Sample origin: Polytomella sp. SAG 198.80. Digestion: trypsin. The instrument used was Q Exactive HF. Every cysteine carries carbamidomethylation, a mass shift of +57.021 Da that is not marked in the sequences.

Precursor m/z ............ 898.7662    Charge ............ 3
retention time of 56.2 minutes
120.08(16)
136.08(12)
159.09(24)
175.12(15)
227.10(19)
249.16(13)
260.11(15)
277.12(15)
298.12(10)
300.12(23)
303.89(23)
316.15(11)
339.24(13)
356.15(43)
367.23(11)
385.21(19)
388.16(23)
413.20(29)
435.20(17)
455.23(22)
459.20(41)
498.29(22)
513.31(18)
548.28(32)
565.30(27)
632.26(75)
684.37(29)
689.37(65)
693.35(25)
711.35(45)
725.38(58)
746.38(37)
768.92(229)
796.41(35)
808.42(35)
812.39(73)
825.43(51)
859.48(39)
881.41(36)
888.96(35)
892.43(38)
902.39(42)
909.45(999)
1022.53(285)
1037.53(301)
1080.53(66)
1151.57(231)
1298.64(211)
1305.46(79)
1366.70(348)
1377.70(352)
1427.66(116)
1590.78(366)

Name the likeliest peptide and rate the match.
MQQAPLGVSEPEEFELPTYLMER (prob. 99%)

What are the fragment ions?
immonium F = 120.08, immonium Y = 136.08, y1 = 175.12, EP internal = 227.10, b2 = 260.11, EF internal = 277.12, VSE internal = 316.15, PLGV internal = 367.23, b3 = 388.16, VSEP internal = 413.20, y3 = 435.20, y7++ = 455.23, b4 = 459.20, y4 = 548.28, PEEFE internal = 632.26, y5 = 711.35, y6 = 812.39, b8 = 825.43, y7-NH3 = 892.43, y7 = 909.45, y8 = 1022.53, y9 = 1151.57, y10 = 1298.64

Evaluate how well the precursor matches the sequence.
Theoretical m/z = 898.7645, thus error = +1.9 ppm.

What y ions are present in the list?
y1, y3, y4, y5, y6, y7, y8, y9 and y10.

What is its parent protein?
Uncharacterized protein (PPAR00522_LOCUS5921, A0A7S0YCV1, Polytomella parva), residues 485 to 507.

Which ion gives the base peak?
The peak at m/z 909.45 comes from y7, that is, the last 7 residues (PTYLMER), charge 1+.